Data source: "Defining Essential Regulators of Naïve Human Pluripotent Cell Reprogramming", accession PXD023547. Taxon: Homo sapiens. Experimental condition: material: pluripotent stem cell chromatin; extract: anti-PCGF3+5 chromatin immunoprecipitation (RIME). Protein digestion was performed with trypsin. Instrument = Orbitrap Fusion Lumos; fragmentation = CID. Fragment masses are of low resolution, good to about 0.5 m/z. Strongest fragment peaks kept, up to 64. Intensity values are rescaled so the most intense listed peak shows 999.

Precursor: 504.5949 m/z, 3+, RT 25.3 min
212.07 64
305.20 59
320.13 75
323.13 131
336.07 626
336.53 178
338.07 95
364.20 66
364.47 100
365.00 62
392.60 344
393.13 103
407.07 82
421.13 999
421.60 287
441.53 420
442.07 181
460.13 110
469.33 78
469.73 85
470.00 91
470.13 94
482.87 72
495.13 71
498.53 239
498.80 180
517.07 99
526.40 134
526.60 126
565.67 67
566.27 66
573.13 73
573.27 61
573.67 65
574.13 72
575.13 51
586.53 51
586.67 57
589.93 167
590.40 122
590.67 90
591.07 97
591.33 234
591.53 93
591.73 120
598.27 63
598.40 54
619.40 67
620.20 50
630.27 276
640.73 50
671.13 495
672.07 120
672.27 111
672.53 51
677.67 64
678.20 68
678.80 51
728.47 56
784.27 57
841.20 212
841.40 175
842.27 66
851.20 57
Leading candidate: [TMTpro]-GGPGGPGGPGGPMGR
Match confidence: 0.99
Alternative assignments: nothing close
Mods: a TMTpro tag on the N-terminus; Monoisotopic mass: 1510.7635 Da; Mass error: -0.4 ppm; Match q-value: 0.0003; Protein match: RNA-binding protein EWS (EWSR1, Q01844); Observed mass: 1510.763 Da; Order taken from the database: G1-G4, P6-G7, P12-M13, G14-R15
Fragment matches:
212.07 64 unassigned
305.20 59 unassigned
320.13 75 unassigned
323.13 131 unassigned
336.07 626 y7++
336.53 178 unassigned
338.07 95 unassigned
364.20 66 unassigned
364.47 100 y8++ or b6++
365.00 62 unassigned
392.60 344 b7++
393.13 103 unassigned
407.07 82 unassigned
421.13 999 b8++
421.60 287 unassigned
441.53 420 y10++
442.07 181 unassigned
460.13 110 y4+
469.33 78 unassigned
469.73 85 b9++
470.00 91 unassigned
470.13 94 unassigned
482.87 72 unassigned
495.13 71 unassigned
498.53 239 unassigned
498.80 180 unassigned
517.07 99 y5+
526.40 134 unassigned
526.60 126 b11++
565.67 67 unassigned
566.27 66 unassigned
573.13 73 unassigned
573.27 61 b4+
573.67 65 unassigned
574.13 72 unassigned
575.13 51 unassigned
586.53 51 unassigned
586.67 57 unassigned
589.93 167 unassigned
590.40 122 unassigned
590.67 90 unassigned
591.07 97 unassigned
591.33 234 unassigned
591.53 93 unassigned
591.73 120 unassigned
598.27 63 unassigned
598.40 54 unassigned
619.40 67 unassigned
620.20 50 unassigned
630.27 276 b5+
640.73 50 b13++
671.13 495 y7+
672.07 120 y7+ 13C
672.27 111 unassigned
672.53 51 unassigned
677.67 64 unassigned
678.20 68 unassigned
678.80 51 unassigned
728.47 56 unassigned
784.27 57 b7+
841.20 212 unassigned
841.40 175 b8+
842.27 66 b8+ 13C
851.20 57 unassigned